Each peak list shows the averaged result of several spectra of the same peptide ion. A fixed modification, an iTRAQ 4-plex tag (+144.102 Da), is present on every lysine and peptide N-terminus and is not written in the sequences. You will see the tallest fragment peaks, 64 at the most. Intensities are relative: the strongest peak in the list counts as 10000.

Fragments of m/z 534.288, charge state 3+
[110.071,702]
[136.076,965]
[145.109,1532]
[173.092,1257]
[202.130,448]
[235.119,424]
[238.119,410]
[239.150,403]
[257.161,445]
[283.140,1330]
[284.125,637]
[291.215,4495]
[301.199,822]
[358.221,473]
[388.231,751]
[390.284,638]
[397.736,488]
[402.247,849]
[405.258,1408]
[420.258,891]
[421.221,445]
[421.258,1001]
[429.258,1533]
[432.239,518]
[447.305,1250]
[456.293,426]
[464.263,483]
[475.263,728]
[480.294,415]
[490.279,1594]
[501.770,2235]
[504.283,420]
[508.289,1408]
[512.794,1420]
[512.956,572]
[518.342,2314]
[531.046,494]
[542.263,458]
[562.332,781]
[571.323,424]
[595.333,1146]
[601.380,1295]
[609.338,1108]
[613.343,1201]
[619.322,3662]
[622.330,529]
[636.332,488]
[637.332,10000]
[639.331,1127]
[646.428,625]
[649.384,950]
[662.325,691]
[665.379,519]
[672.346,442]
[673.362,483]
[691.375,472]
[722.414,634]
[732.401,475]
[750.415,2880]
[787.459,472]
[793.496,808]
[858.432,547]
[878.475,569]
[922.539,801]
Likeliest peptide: VNAPSHWM[+15.9949]LNK
Estimated confidence: favoured
Other candidates: VNAPSHW[+15.9949]MLNK, outside chance
Marked peaks (top candidate):
[110.071,702] (immonium H)
[136.076,965] (?)
[145.109,1532] (cleaved tag)
[173.092,1257] (?)
[202.130,448] (?)
[235.119,424] (?)
[238.119,410] (?)
[239.150,403] (?)
[257.161,445] (?)
[283.140,1330] (int. NAP)
[284.125,637] (?)
[291.215,4495] (y1)
[301.199,822] (?)
[358.221,473] (b2)
[388.231,751] (y2-NH3)
[390.284,638] (?)
[397.736,488] (?)
[402.247,849] (?)
[405.258,1408] (y2)
[420.258,891] (?)
[421.221,445] (?)
[421.258,1001] (?)
[429.258,1533] (b3)
[432.239,518] (?)
[447.305,1250] (?)
[456.293,426] (?)
[464.263,483] (?)
[475.263,728] (?)
[480.294,415] (?)
[490.279,1594] (?)
[501.770,2235] (?)
[504.283,420] (?)
[508.289,1408] (?)
[512.794,1420] (?)
[512.956,572] (p-CH4SO+++)
[518.342,2314] (y3)
[531.046,494] (?)
[542.263,458] (b8++)
[562.332,781] (?)
[571.323,424] (?)
[595.333,1146] (b5-H2O)
[601.380,1295] (y4-CH4SO)
[609.338,1108] (?)
[613.343,1201] (b5)
[619.322,3662] (?)
[622.330,529] (?)
[636.332,488] (?)
[637.332,10000] (?)
[639.331,1127] (?)
[646.428,625] (?)
[649.384,950] (?)
[662.325,691] (?)
[665.379,519] (y4)
[672.346,442] (?)
[673.362,483] (?)
[691.375,472] (?)
[722.414,634] (?)
[732.401,475] (?)
[750.415,2880] (?)
[787.459,472] (y5-CH4SO)
[793.496,808] (?)
[858.432,547] (?)
[878.475,569] (?)
[922.539,801] (?)

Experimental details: The sample was taken from Plasmodium falciparum. Tandem mass spectra were obtained by HCD.